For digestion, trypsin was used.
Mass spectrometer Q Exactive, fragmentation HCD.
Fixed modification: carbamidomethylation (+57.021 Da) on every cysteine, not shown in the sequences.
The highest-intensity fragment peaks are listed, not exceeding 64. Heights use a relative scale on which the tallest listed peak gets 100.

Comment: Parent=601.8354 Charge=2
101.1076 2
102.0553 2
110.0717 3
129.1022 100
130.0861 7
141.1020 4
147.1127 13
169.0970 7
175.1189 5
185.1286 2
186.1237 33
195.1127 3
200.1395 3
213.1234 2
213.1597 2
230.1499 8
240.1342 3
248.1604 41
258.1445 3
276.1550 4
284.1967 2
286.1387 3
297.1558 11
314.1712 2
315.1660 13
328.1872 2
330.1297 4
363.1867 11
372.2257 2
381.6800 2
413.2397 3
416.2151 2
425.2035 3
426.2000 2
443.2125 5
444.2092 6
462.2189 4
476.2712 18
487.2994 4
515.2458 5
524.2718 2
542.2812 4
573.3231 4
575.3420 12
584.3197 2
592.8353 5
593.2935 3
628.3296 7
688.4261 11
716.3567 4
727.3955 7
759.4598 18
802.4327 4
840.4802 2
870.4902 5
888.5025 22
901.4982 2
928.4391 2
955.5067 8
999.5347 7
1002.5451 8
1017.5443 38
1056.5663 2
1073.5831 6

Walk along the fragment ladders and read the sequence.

The precursor's neutral mass is 1201.656 Da, given m/z 601.8354 and charge 2+.

y series, C-terminal residue first, counted from water plus a proton (19.018):
y1 147.1127: +128.0949 = K
y2 248.1604: +101.0477 = T
y3 363.1867: +115.0263 = D
y4 476.2712: +113.0845 = L/I
y5 575.3420: +99.0708 = V
y6 688.4261: +113.0841 = L/I
y7 759.4598: +71.0337 = A
y8 888.5025: +129.0427 = E
y9 1017.5443: +129.0418 = E
From the final y ion to the full peptide (MH+): 185.12 = a mass that would fit G + K

b series, reading in from the N-terminus, initial value a proton (1.007):
b2 186.1237: +185.1164 = a mass that would fit G + K
b3 315.1660: +129.0423 = E
b4 444.2092: +129.0432 = E
b5 515.2458: +71.0366 = A
b6 628.3296: +113.0838 = L/I
b7 727.3955: +99.0659 = V
b8 840.4802: +113.0847 = L/I
b9 955.5067: +115.0265 = D
b10 1056.5663: +101.0596 = T
What is left from the last b ion to MH+ less water: 128.09 = K

Combined: [gap 185.1164]EEALVLDTK. These steps give only the mass of each gap. L stands for leucine or isoleucine, which have the same mass.

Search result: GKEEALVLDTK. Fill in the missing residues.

185.1164 Da is GK, whose residues add up to 185.116.
Calculated mass 1201.655 Da; observed 1201.656 Da.

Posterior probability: 99%
Peak annotations:
129.10: y1-H2O
248.16: y2
1017.54: y9
186.12: b2
888.50: y8
476.27: y4
759.46: y7
147.11: y1
315.17: b3
575.34: y5
363.19: y3
688.43: y6
297.16: b3-H2O
955.51: b9
230.15: y2-H2O
628.33: b6
130.09: y1-NH3
727.40: b7
999.53: y9-H2O
169.10: b2-NH3
444.21: b4
592.84: precursor-H2O++
870.49: y8-H2O
515.25: b5
443.21: internal-EEAL
330.13: internal-EEA
573.32: y10++
258.14: internal-KE
413.24: internal-EALV
240.13: internal-KE-H2O
101.11: imm K
213.16: internal-LV
416.22: a4
284.20: internal-ALV
328.19: internal-VLD
1056.57: b10
840.48: b8
185.13: internal-AL
426.20: b4-H2O
314.17: internal-EAL
102.06: imm E